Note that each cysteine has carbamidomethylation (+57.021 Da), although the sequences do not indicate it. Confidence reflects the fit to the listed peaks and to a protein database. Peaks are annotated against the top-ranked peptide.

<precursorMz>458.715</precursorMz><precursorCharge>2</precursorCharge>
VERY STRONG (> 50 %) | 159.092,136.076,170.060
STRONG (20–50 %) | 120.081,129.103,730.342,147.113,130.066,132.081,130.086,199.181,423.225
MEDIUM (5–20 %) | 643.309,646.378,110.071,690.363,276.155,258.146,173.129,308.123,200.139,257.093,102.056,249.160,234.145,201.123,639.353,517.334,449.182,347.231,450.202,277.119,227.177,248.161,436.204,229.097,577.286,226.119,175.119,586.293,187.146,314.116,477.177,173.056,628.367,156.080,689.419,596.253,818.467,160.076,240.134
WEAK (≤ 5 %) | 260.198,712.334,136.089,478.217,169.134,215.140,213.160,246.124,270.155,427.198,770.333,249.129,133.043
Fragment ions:
m/z 147.11: y(1)
m/z 276.16: y(2)
m/z 423.23: y(3)
m/z 586.29: y(4)
m/z 643.31: y(5)
m/z 730.34: y(6)
m/z 129.10: y(1)-H2O
m/z 130.09: y(1)-NH3
m/z 258.15: y(2)-H2O
m/z 712.33: y(6)-H2O
m/z 246.12: a(2)
m/z 450.20: p-NH3(2+)
m/z 277.12: internal FE
m/z 308.12: internal SGY
m/z 102.06: imm E
m/z 120.08: imm F
m/z 136.08: imm Y
m/z 159.09: imm W
Ranking:
1. WSGYFEK (almost certain)
PTMs: none
Calculated mass: 915.4127 Da
Backbone bonds with an ion: 6 of 6
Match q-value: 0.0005

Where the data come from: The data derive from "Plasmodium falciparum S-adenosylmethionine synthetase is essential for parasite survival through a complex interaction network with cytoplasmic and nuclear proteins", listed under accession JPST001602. Proteins were subjected to digestion with trypsin. Fragmented using HCD.